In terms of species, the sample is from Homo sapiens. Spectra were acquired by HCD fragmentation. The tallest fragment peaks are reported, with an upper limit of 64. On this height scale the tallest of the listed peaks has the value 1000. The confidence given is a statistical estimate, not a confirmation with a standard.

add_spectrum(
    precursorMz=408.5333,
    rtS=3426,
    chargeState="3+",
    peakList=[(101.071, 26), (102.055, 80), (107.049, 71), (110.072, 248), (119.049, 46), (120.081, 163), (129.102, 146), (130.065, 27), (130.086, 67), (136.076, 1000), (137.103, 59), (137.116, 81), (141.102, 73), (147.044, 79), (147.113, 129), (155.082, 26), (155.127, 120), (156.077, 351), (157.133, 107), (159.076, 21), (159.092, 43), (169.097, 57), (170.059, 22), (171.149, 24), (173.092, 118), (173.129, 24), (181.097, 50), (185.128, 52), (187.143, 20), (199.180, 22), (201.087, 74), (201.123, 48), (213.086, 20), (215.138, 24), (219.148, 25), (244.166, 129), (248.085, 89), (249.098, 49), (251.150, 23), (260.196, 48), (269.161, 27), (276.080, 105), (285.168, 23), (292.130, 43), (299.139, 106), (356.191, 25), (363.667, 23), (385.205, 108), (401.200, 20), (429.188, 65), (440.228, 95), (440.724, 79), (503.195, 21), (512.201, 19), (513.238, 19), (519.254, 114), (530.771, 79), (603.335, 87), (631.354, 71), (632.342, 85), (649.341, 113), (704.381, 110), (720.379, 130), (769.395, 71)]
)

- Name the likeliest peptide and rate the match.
  YYQHLYSIH
ID confidence: near certain

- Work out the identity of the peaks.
  immonium Y at 136.076 | y1 at 156.077 | immonium H at 110.072 | y4 at 519.254 | y6++ at 385.205 | a2 at 299.139 | y7-H2O++ at 440.228 | y5 at 632.342 | y7-NH3++ at 440.724 | y8++ at 530.771 | y6 at 769.395 | YQH internal at 429.188 | SI internal at 201.123 | YQ internal at 292.130 | y2 at 269.161 | immonium Q at 101.071 | y3 at 356.191 | SI-CO internal at 173.129 | y2-H2O at 251.150